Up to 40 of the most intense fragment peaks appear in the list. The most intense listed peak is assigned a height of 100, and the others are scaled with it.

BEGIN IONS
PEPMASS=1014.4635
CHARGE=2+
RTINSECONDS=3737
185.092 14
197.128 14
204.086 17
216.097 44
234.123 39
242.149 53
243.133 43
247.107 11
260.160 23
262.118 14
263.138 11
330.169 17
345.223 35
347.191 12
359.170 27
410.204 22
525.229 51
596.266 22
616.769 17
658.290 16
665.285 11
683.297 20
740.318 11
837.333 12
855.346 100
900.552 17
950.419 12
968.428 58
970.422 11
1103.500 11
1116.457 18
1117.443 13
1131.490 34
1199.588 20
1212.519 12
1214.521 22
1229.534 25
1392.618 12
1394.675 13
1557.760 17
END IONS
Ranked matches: {"NFPPSQDASGDLYTTSSQL": "fairly confident, 90%"}
Mods: none; Bond coverage: 7 of 18; Precursor neutral mass: 2026.912 Da; Cleavage: one end was not made by the enzyme; Residues the ladder does not order: N1-F2, P4-D11, T14-S16, Q18-L19
Peak identities:
216.097,int(ASG)
234.123,a2
242.149,y2-H2O
243.133,y2-NH3
260.160,y2
262.118,b2
330.169,y3-NH3
347.191,y3
359.170,b3
410.204,int(PPSQ)
525.229,int(PPSQD)
596.266,int(PPSQDA)
1116.457,b11
1212.519,b12-NH3
1229.534,b12
1392.618,b13

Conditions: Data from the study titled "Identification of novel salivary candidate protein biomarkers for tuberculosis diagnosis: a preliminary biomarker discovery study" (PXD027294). The sample was obtained from Homo sapiens. Sample conditions: material: saliva. Proteins were cut into peptides with trypsin. Acquisition: HCD on Q Exactive.